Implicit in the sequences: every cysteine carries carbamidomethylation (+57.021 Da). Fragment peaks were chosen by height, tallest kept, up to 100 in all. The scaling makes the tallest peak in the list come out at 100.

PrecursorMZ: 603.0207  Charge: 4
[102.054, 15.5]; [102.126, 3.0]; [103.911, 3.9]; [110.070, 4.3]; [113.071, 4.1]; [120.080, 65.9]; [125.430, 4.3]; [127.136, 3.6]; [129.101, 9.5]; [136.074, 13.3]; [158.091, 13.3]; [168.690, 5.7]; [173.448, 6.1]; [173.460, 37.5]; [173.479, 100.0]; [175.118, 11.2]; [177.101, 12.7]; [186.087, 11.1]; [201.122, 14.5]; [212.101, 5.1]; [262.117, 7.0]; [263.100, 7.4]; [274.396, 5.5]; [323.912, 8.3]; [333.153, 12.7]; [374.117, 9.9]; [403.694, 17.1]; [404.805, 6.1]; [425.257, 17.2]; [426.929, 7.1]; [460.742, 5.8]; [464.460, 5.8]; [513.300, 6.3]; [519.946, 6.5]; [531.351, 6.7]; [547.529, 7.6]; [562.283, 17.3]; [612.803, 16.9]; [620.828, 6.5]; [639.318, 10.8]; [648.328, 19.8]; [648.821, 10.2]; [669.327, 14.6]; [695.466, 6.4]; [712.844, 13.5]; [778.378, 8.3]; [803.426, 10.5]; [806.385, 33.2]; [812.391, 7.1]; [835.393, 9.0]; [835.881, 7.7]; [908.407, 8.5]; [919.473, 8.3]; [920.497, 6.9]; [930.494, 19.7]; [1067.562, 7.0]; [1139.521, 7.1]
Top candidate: NAFTCFDEEATGFIHEDHLR
Conf.: 99%
Modifications: only the fixed ones
Elemental formula: C105H149N29O35S
Theoretical neutral mass: 2408.0492 Da
Share of listed intensity explained: 45%
Bonds covered: 12 of 19
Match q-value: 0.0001
Fragment ions: imm. E (102.054), imm. H (110.070), imm. F (120.080), a2 (158.091), y1 (175.118), b2 (186.087), internal FD (263.100), b3 (333.153), internal DEE (374.117), y6^2 (403.694), y3 (425.257), y9^2 (562.283), y10^2 (612.803), y11-H2O^2 (639.318), y11^2 (648.328), y5 (669.327), y12^2 (712.844), y6 (806.385), y15^2 (908.407), y7 (919.473)

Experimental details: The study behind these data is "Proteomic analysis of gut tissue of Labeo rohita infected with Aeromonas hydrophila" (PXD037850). Material from Labeo rohita was analysed. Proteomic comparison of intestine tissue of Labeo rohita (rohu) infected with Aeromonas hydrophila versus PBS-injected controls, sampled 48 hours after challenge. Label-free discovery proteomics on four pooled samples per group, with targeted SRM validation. Conditions of this sample: material: intestine tissue; treatment: vehicle (PBS injection); time: 48 hours post infection. Enzyme: trypsin. Mass spectrometer: Orbitrap Fusion. Fragmentation method: HCD.